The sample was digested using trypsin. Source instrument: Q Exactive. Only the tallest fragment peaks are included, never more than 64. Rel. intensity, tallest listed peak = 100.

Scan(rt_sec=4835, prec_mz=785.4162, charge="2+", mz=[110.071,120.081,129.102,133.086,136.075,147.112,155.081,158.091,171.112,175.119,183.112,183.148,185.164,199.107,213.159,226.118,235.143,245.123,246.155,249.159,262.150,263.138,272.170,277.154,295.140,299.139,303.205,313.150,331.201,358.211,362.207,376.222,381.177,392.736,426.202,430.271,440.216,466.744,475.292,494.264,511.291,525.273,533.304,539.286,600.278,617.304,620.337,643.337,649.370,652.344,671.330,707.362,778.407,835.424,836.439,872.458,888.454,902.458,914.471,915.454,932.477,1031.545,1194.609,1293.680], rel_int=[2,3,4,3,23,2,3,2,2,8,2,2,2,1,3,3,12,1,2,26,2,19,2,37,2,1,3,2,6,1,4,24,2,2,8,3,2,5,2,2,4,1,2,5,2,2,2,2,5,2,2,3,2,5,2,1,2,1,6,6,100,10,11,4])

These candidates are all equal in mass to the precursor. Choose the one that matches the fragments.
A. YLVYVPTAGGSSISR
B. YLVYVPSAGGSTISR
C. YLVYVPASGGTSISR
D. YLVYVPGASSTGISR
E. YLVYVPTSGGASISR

Answer: D
Tally of matched b and y ions: 12 for A, 12 for B, 12 for C, 15 for D and 13 for E.

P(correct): 0.99
What each peak is: immonium Y 136.075 | int(PG) 155.081 | y_1-NH3 158.091 | int(GI) 171.112 | y_1 175.119 | int(LV-CO) 185.164 | int(LV) 213.159 | int(PGA) 226.118 | int(VY-CO) 235.143 | y_2-NH3 245.123 | a_2 249.159 | y_2 262.150 | int(VY) 263.138 | b_2 277.154 | int(PGAS) 313.150 | b_3-H2O 358.211 | int(VYV) 362.207 | b_3 376.222 | y_10(2+) 466.744 | int(LVYV) 475.292 | a_4 511.291 | y_5 533.304 | b_4 539.286 | y_6 620.337 | y_7 707.362 | y_8 778.407 | y_9 835.424 | y_10-H2O 914.471 | y_10-NH3 915.454 | y_10 932.477 | y_11 1031.545 | y_12 1194.609 | y_13 1293.680